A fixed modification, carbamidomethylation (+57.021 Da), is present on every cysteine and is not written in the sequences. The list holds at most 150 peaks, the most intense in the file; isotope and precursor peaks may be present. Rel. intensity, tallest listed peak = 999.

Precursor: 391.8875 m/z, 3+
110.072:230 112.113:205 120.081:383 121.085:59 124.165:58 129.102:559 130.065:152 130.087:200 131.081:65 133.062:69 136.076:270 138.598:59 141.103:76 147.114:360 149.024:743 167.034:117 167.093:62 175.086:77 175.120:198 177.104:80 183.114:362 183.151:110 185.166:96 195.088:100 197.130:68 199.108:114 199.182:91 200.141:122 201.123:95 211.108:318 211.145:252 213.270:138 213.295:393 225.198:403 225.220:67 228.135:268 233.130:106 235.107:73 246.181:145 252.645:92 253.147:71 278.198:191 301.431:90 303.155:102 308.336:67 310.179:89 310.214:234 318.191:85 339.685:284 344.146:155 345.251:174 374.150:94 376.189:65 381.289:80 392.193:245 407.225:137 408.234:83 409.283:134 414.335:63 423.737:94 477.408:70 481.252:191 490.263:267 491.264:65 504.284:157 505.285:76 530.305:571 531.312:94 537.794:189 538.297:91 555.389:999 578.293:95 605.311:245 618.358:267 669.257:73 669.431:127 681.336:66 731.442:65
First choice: VLDDIKESVR - very likely, 90%
Modifications: none
Formula: C50H88N14O18
Calculated mass: 1172.6401 Da
Matched intensity: 13%
Bond coverage: 8 of 9
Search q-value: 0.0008
Protein: Ecm29 proteasome adaptor and scaffold (ecpas, B8A5L1)
Organism: Danio rerio
Observed mass: 1172.641 Da
Peak labels:
175.120	y_1
185.166	a_2
310.179	b_3-18
407.225	b_7(2+)
423.737	y_7(2+)
481.252	y_8(2+)
490.263	y_4
491.264	y_4 isotope
537.794	y_9(2+)
538.297	y_9(2+) isotope
618.358	y_5
731.442	y_6

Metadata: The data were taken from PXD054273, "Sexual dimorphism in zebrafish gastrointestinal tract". organism=Danio rerio. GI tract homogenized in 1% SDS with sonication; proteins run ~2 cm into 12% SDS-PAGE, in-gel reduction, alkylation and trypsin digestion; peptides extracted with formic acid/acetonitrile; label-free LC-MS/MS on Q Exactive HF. Sample details: material: gastrointestinal tract. The proteins had been digested by trypsin. The mass spectrometer used was Q Exactive HF, with HCD as the fragmentation method.